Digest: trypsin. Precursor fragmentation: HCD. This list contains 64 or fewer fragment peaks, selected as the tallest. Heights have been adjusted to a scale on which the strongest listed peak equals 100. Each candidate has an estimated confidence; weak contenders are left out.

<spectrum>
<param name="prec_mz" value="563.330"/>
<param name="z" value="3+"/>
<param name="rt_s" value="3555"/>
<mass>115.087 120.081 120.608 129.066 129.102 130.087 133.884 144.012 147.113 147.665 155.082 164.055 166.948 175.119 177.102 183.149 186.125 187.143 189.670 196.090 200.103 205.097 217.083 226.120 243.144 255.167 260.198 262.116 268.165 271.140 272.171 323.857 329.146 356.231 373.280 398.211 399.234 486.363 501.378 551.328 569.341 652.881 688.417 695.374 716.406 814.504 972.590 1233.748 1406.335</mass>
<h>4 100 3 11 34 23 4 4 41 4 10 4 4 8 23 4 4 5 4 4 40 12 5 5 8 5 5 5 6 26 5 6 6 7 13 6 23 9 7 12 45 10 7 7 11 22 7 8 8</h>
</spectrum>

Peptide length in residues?
A total of 17 residues.

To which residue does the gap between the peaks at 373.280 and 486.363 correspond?
gap=113.083; residue=leucine or isoleucine (L/I); residue mass=113.084

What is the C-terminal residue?
Lysine [K].

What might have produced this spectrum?
KAGAALGFGTDNVILIK (99%)

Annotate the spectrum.
b3-H2O++	120.081
int(AG)	129.066
y1-H2O	129.102
y1-NH3	130.087
y1	147.113
int(GF-CO)	177.102
y3++	187.143
int(AGA)	200.103
int(GF)	205.097
int(TD)	217.083
y2	260.198
int(AGAA)	271.140
int(DNV)	329.146
y3	373.280
b5	399.234
y4	486.363
b7-H2O	551.328
b7	569.341
a8	688.417
b8	716.406
y7	814.504

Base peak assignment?
m/z 120.081 represents b3-H2O++, namely the first 3 residues (KAG), charge 2+ after loss of water.